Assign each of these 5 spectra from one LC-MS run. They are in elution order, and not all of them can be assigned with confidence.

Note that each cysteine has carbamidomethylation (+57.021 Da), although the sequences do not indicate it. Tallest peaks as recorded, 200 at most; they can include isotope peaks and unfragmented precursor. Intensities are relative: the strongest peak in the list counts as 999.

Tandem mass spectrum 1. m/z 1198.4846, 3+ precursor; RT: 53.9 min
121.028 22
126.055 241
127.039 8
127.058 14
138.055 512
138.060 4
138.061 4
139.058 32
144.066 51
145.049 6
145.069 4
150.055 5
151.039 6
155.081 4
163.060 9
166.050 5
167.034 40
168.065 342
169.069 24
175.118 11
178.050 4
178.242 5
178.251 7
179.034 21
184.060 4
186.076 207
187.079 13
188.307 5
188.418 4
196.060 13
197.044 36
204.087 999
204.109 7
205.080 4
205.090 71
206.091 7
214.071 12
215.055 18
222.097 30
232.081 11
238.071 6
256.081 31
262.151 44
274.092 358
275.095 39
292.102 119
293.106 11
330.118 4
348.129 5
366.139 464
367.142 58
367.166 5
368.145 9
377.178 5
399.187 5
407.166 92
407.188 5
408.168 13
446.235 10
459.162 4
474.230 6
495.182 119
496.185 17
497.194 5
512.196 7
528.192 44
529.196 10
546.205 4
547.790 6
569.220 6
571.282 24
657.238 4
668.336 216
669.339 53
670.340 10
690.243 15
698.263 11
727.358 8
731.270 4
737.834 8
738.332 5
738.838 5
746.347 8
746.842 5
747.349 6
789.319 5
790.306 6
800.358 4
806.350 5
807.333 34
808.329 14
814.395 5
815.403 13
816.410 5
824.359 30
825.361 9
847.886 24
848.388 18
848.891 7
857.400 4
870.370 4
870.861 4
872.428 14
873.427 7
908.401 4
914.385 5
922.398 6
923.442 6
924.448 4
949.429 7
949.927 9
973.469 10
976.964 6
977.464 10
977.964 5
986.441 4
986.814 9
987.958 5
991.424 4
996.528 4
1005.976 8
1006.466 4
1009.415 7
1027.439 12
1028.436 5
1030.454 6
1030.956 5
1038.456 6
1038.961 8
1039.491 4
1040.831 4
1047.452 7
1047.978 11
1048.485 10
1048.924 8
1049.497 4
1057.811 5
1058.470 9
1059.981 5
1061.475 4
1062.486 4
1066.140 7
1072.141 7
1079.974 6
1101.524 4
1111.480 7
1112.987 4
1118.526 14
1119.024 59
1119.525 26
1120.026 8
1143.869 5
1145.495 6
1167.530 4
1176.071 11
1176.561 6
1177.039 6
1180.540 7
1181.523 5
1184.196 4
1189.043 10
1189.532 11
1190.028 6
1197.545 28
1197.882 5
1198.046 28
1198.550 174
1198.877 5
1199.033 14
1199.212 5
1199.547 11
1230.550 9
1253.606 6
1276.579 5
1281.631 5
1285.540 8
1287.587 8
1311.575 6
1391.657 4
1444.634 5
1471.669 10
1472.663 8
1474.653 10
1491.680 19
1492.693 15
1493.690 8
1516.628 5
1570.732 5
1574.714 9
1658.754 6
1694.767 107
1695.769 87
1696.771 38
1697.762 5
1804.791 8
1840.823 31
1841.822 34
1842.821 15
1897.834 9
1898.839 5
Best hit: FEN(HexNAc5Hex4Fuc1NeuAc1)QTGFPPPDSR as its M+1 isotope
Match confidence: probable
PTMs: an N-glycan of composition HexNAc5Hex4Fuc1NeuAc1 on N3
From protein: Versican core protein (VCAN, P13611)
Residues: 328-340
Ions assigned:
138.055 → oxonium HexNAc fragment
139.058 → oxonium HexNAc fragment isotope
144.066 → oxonium HexNAc fragment
145.069 → oxonium HexNAc fragment isotope
168.065 → oxonium HexNAc-2H2O
169.069 → oxonium HexNAc-2H2O isotope
175.118 → y1+
186.076 → oxonium HexNAc-H2O
187.079 → oxonium HexNAc-H2O isotope
204.087 → oxonium HexNAc
205.090 → oxonium HexNAc isotope
206.091 → oxonium HexNAc 2nd isotope
262.151 → y2+
274.092 → oxonium NeuAc-H2O
275.095 → oxonium NeuAc-H2O isotope
292.102 → oxonium NeuAc
293.106 → oxonium NeuAc isotope
366.139 → oxonium HexHexNAc
367.142 → oxonium HexHexNAc isotope
368.145 → oxonium HexHexNAc 2nd isotope
528.192 → oxonium Hex2HexNAc
529.196 → oxonium Hex2HexNAc isotope
571.282 → y5+
668.336 → y6+
669.339 → y6+ isotope
670.340 → y6+ 2nd isotope
807.333 → b7-NH3+
808.329 → b7-NH3+ isotope
815.403 → y7+
816.410 → y7+ isotope
824.359 → b7+
825.361 → b7+ isotope
847.886 → Y1++
848.388 → Y1++ isotope
848.891 → Y1++ 2nd isotope
872.428 → y8+
873.427 → y8+ isotope
1491.680 → Y0+
1492.693 → Y0+ isotope
1493.690 → Y0+ 2nd isotope
1694.767 → Y1+
1695.769 → Y1+ isotope
1696.771 → Y1+ 2nd isotope
1697.762 → Y1+ 3rd isotope
1840.823 → Y1+Fuc+
1841.822 → Y1+Fuc+ isotope
1842.821 → Y1+Fuc+ 2nd isotope

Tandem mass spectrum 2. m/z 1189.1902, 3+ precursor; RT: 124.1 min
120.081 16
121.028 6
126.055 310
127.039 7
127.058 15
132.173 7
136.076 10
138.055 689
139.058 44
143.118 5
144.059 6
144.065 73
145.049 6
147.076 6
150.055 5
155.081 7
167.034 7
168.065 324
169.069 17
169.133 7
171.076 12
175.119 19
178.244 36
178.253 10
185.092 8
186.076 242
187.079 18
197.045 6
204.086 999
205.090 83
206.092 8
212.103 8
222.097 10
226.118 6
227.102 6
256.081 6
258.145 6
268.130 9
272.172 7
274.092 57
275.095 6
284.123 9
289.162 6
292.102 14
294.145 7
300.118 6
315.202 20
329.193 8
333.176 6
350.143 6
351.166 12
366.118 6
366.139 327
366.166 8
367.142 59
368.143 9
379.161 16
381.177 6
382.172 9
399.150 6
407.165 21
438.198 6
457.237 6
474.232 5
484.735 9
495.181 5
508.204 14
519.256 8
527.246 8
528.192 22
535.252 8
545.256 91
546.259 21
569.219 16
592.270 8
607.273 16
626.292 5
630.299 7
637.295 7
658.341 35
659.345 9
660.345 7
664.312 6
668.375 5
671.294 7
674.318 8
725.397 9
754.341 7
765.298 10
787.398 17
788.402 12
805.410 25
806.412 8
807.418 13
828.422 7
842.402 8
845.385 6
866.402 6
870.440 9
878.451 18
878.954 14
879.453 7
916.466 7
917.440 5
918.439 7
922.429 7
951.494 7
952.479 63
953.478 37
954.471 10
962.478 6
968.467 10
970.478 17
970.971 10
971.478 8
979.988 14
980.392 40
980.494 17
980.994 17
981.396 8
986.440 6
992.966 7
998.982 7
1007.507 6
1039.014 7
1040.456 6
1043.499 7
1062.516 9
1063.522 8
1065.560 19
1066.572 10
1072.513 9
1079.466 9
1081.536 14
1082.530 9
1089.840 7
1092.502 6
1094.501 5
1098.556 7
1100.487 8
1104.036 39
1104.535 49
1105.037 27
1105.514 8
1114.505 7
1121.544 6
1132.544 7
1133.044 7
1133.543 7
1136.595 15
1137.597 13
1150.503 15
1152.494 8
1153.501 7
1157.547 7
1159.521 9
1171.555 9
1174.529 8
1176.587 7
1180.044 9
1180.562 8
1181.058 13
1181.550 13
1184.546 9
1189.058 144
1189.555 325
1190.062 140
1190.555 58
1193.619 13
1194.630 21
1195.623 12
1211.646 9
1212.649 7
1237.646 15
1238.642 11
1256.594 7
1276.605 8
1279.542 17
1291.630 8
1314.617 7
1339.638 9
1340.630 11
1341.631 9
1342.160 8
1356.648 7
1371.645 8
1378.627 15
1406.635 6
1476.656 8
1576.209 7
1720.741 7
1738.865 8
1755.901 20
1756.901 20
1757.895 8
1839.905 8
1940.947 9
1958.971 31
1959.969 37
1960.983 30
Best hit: YLGNATAIFFLPDEGK plus an N-glycan near 1810 Da; its composition is open
Match confidence: probable
Ions assigned:
120.081 → imm(F)
138.055 → oxonium HexNAc fragment
139.058 → oxonium HexNAc fragment isotope
144.065 → oxonium HexNAc fragment
168.065 → oxonium HexNAc-2H2O
169.069 → oxonium HexNAc-2H2O isotope
186.076 → oxonium HexNAc-H2O
187.079 → oxonium HexNAc-H2O isotope
204.086 → oxonium HexNAc
205.090 → oxonium HexNAc isotope
206.092 → oxonium HexNAc 2nd isotope
366.139 → oxonium HexHexNAc
367.142 → oxonium HexHexNAc isotope
368.143 → oxonium HexHexNAc 2nd isotope
399.150 → int PDEG
528.192 → oxonium Hex2HexNAc
545.256 → y5+
546.259 → y5+ isotope
658.341 → y6+
659.345 → y6+ isotope
660.345 → y6+ 2nd isotope
787.398 → b8-NH3+
788.402 → b8-NH3+ isotope
805.410 → y7+
806.412 → y7+ isotope
878.451 → Y0++
878.954 → Y0++ isotope
879.453 → Y0++ 2nd isotope
952.479 → y8+
953.478 → y8+ isotope
979.988 → Y1++
980.494 → Y1++ isotope
980.994 → Y1++ 2nd isotope
1065.560 → y9+
1066.572 → y9+ isotope
1081.536 → b10-NH3+
1082.530 → b10-NH3+ isotope
1136.595 → y10+
1137.597 → y10+ isotope
1194.630 → b11-NH3+
1195.623 → b11-NH3+ isotope
1237.646 → y11+
1238.642 → y11+ isotope
1755.901 → Y0+
1756.901 → Y0+ isotope
1757.895 → Y0+ 2nd isotope
1958.971 → Y1+
1959.969 → Y1+ isotope
1960.983 → Y1+ 2nd isotope

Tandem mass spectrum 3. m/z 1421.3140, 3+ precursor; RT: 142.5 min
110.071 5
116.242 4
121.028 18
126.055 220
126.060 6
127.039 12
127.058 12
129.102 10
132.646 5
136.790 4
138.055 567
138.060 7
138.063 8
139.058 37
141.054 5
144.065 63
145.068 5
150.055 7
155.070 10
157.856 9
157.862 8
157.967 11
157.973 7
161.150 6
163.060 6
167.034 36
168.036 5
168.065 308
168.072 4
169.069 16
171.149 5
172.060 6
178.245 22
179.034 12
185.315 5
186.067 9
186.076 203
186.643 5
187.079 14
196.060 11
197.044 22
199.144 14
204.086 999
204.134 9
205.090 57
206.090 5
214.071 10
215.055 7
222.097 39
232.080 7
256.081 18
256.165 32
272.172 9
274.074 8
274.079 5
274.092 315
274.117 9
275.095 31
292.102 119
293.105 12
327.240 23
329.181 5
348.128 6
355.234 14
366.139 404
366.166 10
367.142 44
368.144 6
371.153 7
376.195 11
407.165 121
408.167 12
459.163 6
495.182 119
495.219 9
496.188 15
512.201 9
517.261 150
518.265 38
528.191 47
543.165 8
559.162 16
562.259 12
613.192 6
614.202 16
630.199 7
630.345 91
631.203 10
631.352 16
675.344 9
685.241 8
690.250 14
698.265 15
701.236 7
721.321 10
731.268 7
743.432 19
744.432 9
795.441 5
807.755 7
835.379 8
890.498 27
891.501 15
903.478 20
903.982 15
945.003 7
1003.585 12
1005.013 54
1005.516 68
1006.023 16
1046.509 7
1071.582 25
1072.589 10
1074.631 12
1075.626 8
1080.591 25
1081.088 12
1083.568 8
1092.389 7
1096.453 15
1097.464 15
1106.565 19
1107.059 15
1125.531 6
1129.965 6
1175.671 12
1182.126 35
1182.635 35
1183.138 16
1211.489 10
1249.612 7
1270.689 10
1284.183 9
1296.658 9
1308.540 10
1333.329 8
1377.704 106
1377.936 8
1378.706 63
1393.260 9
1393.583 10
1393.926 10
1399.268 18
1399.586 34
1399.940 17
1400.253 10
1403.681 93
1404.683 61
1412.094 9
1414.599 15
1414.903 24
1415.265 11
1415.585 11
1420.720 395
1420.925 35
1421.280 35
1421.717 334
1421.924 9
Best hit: VVGVPYQGNATALFILPSEGK plus an N-glycan near 2102 Da; its composition is open
Match confidence: probable
Ions assigned:
129.102 → y1-H2O+
138.055 → oxonium HexNAc fragment
139.058 → oxonium HexNAc fragment isotope
144.065 → oxonium HexNAc fragment
145.068 → oxonium HexNAc fragment isotope
168.065 → oxonium HexNAc-2H2O
169.069 → oxonium HexNAc-2H2O isotope
186.076 → oxonium HexNAc-H2O
187.079 → oxonium HexNAc-H2O isotope
199.144 → b2+
204.086 → oxonium HexNAc
205.090 → oxonium HexNAc isotope
256.165 → b3+
327.240 → a4+
355.234 → b4+
366.139 → oxonium HexHexNAc
367.142 → oxonium HexHexNAc isotope
368.144 → oxonium HexHexNAc 2nd isotope
517.261 → y5+
518.265 → y5+ isotope
528.191 → oxonium Hex2HexNAc
630.345 → y6+
631.352 → y6+ isotope
743.432 → y7+
744.432 → y7+ isotope
890.498 → y8+
891.501 → y8+ isotope
903.478 → y17++
903.982 → y17++ isotope
1003.585 → y9+
1074.631 → y10+
1075.626 → y10+ isotope
1080.591 → Y0++
1081.088 → Y0++ isotope
1175.671 → y11+
1182.126 → Y1++
1182.635 → Y1++ isotope
1183.138 → Y1++ 2nd isotope
1270.689 → b13+

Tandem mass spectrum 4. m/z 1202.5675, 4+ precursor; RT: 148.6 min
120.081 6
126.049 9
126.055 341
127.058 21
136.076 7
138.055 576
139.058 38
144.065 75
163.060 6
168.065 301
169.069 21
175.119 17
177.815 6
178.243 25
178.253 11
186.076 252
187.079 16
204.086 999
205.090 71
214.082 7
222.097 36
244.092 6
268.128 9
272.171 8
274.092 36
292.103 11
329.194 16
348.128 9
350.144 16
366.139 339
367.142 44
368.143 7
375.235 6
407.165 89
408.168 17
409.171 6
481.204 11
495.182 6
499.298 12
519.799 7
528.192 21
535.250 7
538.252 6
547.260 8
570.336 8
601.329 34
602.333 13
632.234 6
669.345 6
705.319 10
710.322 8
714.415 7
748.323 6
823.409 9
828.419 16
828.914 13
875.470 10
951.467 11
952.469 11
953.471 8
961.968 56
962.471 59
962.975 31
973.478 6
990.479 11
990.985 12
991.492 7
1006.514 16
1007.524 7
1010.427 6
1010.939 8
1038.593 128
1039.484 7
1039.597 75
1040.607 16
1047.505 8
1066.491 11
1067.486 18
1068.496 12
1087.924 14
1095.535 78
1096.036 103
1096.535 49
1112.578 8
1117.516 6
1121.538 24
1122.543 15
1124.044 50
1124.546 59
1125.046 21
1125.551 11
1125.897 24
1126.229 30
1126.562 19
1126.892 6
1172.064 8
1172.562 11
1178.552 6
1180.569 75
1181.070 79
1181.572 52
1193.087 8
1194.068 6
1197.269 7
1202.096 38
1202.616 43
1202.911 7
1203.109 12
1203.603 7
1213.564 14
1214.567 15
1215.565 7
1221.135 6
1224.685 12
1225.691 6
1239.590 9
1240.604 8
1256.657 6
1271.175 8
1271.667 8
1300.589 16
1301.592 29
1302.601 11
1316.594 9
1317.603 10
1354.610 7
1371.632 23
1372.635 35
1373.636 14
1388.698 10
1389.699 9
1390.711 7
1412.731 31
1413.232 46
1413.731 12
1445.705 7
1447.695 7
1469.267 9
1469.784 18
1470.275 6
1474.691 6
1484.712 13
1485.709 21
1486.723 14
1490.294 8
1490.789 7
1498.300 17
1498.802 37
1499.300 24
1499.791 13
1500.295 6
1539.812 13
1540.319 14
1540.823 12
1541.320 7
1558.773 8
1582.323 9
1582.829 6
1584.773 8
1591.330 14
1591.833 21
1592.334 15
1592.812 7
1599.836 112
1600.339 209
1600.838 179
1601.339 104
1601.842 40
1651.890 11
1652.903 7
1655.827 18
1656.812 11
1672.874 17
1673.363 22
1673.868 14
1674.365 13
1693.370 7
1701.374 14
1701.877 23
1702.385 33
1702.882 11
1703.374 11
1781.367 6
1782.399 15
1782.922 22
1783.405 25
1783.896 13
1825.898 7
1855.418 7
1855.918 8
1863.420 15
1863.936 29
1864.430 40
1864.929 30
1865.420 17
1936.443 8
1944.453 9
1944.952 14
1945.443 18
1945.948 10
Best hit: LNNLTFLYLDHNALESVPLNLPESLR plus an N-glycan near 1810 Da; its composition is open, taking the precursor as the M+2 isotope peak
Match confidence: probable
Ions assigned:
138.055 → oxonium HexNAc fragment
139.058 → oxonium HexNAc fragment isotope
144.065 → oxonium HexNAc fragment
168.065 → oxonium HexNAc-2H2O
169.069 → oxonium HexNAc-2H2O isotope
175.119 → y1+
186.076 → oxonium HexNAc-H2O
187.079 → oxonium HexNAc-H2O isotope
204.086 → oxonium HexNAc
205.090 → oxonium HexNAc isotope
366.139 → oxonium HexHexNAc
367.142 → oxonium HexHexNAc isotope
368.143 → oxonium HexHexNAc 2nd isotope
528.192 → oxonium Hex2HexNAc
601.329 → y5+
602.333 → y5+ isotope
1038.593 → y9+
1039.597 → y9+ isotope
1040.607 → y9+ 2nd isotope
1224.685 → y11+
1225.691 → y11+ isotope
1498.300 → Y0++
1498.802 → Y0++ isotope
1499.300 → Y0++ 2nd isotope
1499.791 → Y0++ 3rd isotope
1599.836 → Y1++
1600.339 → Y1++ isotope
1600.838 → Y1++ 2nd isotope
1601.339 → Y1++ 3rd isotope
1651.890 → y15+
1652.903 → y15+ isotope
1672.874 → Y1+Fuc++
1673.363 → Y1+Fuc++ isotope
1673.868 → Y1+Fuc++ 2nd isotope
1674.365 → Y1+Fuc++ 3rd isotope
1701.374 → Y2++
1701.877 → Y2++ isotope
1702.385 → Y2++ 2nd isotope
1702.882 → Y2++ 3rd isotope
1782.399 → Y3++
1863.420 → Y4++
1863.936 → Y4++ isotope
1864.430 → Y4++ 2nd isotope
1864.929 → Y4++ 3rd isotope

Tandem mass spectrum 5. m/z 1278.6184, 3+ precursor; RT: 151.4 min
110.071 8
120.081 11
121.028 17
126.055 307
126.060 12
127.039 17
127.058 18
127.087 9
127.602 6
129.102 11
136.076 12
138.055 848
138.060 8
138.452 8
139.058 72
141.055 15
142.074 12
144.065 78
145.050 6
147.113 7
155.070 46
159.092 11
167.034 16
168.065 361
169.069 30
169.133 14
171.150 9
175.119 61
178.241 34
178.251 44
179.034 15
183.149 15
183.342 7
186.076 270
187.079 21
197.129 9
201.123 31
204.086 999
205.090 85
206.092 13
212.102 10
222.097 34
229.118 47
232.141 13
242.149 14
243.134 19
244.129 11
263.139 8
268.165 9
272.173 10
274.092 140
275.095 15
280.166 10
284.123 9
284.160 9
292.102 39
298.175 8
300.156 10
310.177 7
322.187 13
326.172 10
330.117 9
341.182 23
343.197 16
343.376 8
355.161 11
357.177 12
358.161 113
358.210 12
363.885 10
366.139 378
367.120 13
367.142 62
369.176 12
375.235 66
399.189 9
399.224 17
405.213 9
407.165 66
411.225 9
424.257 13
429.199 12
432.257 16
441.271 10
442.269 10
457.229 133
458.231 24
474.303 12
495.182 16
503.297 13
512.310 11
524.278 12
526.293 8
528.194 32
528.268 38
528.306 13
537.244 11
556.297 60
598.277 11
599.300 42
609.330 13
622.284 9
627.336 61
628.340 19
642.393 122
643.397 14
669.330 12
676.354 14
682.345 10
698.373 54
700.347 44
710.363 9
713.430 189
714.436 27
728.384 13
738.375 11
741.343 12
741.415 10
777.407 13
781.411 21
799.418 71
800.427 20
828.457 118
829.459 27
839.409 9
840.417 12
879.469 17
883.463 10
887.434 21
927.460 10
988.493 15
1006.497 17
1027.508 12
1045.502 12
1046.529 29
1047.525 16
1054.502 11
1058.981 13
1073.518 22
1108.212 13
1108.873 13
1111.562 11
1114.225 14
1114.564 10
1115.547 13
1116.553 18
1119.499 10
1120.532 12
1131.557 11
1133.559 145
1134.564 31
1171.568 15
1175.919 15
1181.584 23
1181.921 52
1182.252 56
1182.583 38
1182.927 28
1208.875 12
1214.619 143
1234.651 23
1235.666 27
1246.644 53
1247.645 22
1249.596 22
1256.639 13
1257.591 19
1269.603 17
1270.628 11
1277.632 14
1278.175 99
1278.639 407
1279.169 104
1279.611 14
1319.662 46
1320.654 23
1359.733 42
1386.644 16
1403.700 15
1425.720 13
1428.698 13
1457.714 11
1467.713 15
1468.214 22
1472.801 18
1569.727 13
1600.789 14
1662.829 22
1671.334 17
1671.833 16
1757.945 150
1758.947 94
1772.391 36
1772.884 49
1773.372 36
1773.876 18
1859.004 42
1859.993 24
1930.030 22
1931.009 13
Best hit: not identified

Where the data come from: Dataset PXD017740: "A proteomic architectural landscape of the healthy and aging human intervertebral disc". The specimen is from Homo sapiens. Sample conditions: material: intervertebral disc; extract: 4M guanidine hydrochloride extract, tryptic peptides; fraction: high pH reversed-phase fraction 2. Proteins were proteolysed with trypsin. Instrument: Orbitrap Fusion Lumos (fragmentation by HCD).